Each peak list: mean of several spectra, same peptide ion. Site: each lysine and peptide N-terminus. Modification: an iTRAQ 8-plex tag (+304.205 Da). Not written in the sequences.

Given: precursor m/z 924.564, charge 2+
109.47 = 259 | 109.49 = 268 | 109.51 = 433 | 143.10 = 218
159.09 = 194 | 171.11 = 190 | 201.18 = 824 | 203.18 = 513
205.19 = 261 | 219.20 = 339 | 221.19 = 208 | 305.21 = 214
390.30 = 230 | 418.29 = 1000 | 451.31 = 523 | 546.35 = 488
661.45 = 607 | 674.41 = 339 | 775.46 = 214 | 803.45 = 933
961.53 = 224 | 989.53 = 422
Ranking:
  LQQEWVVPLK 99%
Monoisotopic mass: 1847.1130 Da
Matched intensity: 61%
Residues whose order the peaks leave open: P8-L9
Peak labels: {"immonium W": 159.09, "cleaved tag": 305.21, "a(1)": 390.30, "b(1)": 418.29, "y(1)": 451.31, "b(2)": 546.35, "y(3)": 661.45, "b(3)": 674.41, "a(4)": 775.46, "b(4)": 803.45, "a(5)": 961.53, "b(5)": 989.53}

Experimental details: Material from Arabidopsis thaliana was analysed. Ions fragmented via HCD.